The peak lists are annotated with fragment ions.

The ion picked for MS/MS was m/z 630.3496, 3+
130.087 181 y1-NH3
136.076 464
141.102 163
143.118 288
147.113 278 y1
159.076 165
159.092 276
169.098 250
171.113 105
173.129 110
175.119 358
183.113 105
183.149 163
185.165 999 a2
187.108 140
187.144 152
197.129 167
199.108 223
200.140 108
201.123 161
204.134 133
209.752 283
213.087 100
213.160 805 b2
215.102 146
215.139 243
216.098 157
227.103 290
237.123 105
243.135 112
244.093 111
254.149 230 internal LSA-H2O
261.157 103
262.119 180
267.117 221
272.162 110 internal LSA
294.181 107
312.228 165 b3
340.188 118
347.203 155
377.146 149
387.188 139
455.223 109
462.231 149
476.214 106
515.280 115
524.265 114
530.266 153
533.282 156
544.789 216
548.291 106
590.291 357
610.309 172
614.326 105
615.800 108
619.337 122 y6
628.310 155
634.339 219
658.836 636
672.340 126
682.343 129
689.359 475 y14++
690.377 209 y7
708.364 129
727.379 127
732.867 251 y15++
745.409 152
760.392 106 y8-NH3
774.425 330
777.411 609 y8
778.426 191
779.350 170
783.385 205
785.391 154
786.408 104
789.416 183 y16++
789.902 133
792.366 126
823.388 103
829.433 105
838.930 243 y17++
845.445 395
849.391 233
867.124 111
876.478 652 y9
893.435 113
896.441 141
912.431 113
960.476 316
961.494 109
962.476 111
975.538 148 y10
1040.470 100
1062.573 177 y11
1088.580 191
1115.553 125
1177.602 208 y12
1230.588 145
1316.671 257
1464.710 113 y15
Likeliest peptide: VLVLSAEDSVVSAADASKK, probability 99%
Precursor mass error: +6.2 ppm | Backbone bonds with an ion: 12 of 18 | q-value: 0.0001 | Organism: Toxoplasma gondii | Order not shown by the fragments: V1-L2, A6-E7, A14-K18
Looks chimeric with: VDFNVPMKDGVVQDATR [z=3] - y1 175.119, b2 215.102, y3 347.203, y4 462.231, b4 476.214, y5 590.291, y8 845.445, y9 960.476

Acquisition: Origin (species): Toxoplasma gondii GT1. The sample: material: tachyzoites. The digest was prepared with trypsin. These spectra were measured on Q Exactive.